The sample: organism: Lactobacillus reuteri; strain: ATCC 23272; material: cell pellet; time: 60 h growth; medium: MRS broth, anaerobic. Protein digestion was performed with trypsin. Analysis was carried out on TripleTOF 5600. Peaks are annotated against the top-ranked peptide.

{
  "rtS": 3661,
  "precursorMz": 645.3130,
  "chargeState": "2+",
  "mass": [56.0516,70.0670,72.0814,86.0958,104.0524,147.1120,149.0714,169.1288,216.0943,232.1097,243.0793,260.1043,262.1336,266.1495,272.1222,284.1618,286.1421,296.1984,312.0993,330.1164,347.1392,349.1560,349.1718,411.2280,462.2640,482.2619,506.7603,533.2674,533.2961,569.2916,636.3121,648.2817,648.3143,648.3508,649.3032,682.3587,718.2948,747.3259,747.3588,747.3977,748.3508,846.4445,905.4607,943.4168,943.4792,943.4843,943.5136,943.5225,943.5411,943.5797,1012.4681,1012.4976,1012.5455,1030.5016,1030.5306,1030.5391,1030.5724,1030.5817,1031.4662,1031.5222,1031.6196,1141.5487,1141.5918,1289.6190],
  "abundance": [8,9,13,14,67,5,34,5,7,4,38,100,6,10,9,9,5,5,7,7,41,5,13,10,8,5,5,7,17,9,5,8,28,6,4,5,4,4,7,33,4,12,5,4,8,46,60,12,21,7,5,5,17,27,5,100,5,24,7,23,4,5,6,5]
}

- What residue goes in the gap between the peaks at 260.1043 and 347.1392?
  The observed gap, 87.0349, agrees with the residue mass of serine (S), 87.0320.

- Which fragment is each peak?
  147.1120 → y1 +K
262.1336 → y2 +D
349.1718 → y3 +S
462.2640 → y4 +L
533.2961 → y5 +A
648.3143 → y6 +D
747.3977 → y7 +V
846.4445 → y8 +V
943.5136 → y9 +P
1030.5391 → y10 +S
260.1043 → b2 +MQ
347.1392 → b3 +S
1012.5455 → y10-H2O
506.7603 → y10-H2O²⁺
1141.5918 → y11-NH3
243.0793 → b2-NH3
330.1164 → b3-NH3
232.1097 → a2
636.3121 → prec-H2O²⁺
216.0943 → QS internal
266.1495 → SPV-H2O internal
284.1618 → SPV internal
286.1421 → VDA internal
296.1984 → PVV internal
411.2280 → PVVD internal
482.2619 → PVVDA internal
70.0670 → imm. P
72.0814 → imm. V
86.0958 → imm. L/I
104.0524 → imm. M

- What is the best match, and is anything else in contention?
  1. MQSPVVDALSDK (99%)

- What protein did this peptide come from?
  Thioredoxin (Lreu_0539, A5VIY3, Limosilactobacillus reuteri), residues 34 to 45.

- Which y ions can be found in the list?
  y1, y2, y3, y4, y5, y6, y7, y8, y9 and y10.